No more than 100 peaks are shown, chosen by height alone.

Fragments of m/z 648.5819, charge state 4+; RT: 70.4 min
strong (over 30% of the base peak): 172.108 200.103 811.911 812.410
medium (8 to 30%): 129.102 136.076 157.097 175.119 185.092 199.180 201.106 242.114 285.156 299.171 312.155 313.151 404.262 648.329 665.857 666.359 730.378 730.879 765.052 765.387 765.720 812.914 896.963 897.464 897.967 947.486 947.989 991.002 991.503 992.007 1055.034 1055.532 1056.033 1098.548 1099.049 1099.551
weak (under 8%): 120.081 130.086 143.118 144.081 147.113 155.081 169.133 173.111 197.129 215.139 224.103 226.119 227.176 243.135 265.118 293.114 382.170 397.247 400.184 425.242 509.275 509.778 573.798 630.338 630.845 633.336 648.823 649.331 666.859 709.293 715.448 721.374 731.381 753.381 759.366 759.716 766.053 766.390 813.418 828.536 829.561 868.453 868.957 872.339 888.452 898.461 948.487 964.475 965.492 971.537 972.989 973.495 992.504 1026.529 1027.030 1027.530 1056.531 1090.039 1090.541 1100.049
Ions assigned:
175.119	y1 +R
404.262	y3 +KT
633.336	y5 +ND
509.275	y8++ +LRD
573.798	y9++ +E
630.338	y10++ +L
665.857	y11++ +A
730.378	y12++ +E
811.911	y13++ +Y
868.453	y14++ +I
896.963	y15++ +G
947.486	y16++ +T
991.002	y17++ +S
1026.529	y18++ +A
1055.034	y19++ +G
1098.548	y20++ +S
765.052	y21+++ +P
200.103	b2 +(+57.02)-AA
299.171	b3 +V
721.374	y12-H2O++
888.452	y15-NH3++
1090.039	y20-NH3++
172.108	a2
157.097	internal PS-CO
169.133	internal VP-CO
185.092	internal PS
197.129	internal VP
215.139	internal LE-CO
224.103	internal PSG-H2O
242.114	internal PSG
243.135	internal LE
265.118	internal YE-CO
293.114	internal YE
313.151	internal PSGA
400.184	internal PSGAS
136.076	imm Y
173.111	a2 13C
201.106	b2 13C
509.778	y8++ 13C
630.845	y10++ 13C
666.359	y11++ 13C
666.859	y11++ 13C2
730.879	y12++ 13C
731.381	y12++ 13C2
765.387	y21+++ 13C
765.720	y21+++ 13C2
766.053	y21+++ 13C3
812.410	y13++ 13C
812.914	y13++ 13C2
813.418	y13++ 13C3
868.957	y14++ 13C
897.464	y15++ 13C
897.967	y15++ 13C2
898.461	y15++ 13C3
947.989	y16++ 13C
948.487	y16++ 13C2
991.503	y17++ 13C
992.007	y17++ 13C2
992.504	y17++ 13C3
1027.030	y18++ 13C
1027.530	y18++ 13C2
1055.532	y19++ 13C
1056.033	y19++ 13C2
1056.531	y19++ 13C3
1090.541	y20-NH3++ 13C
1099.049	y20++ 13C
1099.551	y20++ 13C2
1100.049	y20++ 13C3
Interpretation: (+57.02)-AAVPSGASTGIYEALELRDNDKTR
Confidence: more likely than not

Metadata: The sample derives from Homo sapiens. Conditions of this sample: strain: LN308 glioblastoma cell line; material: conditioned medium (secretome); medium: serum-free DMEM; extract: ethanol-precipitated proteins, tryptic digest. The protease used was trypsin. Instrument: Q Exactive, HCD.